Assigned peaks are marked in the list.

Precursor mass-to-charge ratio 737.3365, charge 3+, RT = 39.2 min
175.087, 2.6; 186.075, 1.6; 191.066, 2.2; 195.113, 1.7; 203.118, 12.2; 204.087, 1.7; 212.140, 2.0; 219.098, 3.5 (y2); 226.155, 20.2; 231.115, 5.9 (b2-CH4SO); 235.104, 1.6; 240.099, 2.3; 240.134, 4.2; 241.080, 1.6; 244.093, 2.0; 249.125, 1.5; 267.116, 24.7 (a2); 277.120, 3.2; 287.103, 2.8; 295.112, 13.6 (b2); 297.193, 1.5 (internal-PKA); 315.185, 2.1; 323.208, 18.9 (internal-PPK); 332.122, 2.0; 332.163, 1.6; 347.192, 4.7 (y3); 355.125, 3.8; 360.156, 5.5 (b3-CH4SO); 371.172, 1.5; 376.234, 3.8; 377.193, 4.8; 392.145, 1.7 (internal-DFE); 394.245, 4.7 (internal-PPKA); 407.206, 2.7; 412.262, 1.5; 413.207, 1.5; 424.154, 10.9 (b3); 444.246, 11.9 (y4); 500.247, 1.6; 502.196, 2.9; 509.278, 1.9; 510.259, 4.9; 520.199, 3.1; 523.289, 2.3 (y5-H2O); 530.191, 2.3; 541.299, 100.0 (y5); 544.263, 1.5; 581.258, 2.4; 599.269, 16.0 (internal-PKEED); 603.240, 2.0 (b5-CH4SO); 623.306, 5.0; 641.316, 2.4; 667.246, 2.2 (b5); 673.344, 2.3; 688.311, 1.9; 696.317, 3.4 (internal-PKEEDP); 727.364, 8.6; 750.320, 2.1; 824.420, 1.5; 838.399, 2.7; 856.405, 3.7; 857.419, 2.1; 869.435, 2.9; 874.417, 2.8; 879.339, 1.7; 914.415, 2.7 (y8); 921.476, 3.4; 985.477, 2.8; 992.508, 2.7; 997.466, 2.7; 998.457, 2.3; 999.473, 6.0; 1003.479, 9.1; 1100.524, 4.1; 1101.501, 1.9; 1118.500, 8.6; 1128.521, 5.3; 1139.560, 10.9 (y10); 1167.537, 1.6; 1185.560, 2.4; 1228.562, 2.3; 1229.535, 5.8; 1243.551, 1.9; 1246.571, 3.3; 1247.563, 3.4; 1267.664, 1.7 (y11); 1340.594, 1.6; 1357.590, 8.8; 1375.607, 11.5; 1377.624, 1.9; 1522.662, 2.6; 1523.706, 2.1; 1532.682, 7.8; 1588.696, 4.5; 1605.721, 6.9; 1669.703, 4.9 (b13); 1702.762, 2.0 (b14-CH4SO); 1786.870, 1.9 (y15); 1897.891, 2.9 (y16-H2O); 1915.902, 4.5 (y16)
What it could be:
1. M(+15.99)FEQDFEKPKEEDPPKAE (confidence 99%)
PTMs: oxidation on M1
Calculated mass: 2208.9885 Da
Precursor error: -0.4 ppm
Cleavages seen: 10 of 17
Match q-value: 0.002
Source protein: Enamelin (ENAM, Q9NRM1)
Protein positions: 219-236
Neutral mass: 2208.988 Da
Residues the ladder does not order: M1-F2, Q4-D5, F6-E7, P9-K10, E11-D13, A17-E18

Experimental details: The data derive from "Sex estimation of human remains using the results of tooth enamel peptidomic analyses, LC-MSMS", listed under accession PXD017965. Sampled organism(s): Homo sapiens. Conditions of this sample: material: tooth enamel (archaeological remains). No enzymatic digestion preceded the measurement of these peptides. For these measurements the instrument was Q Exactive.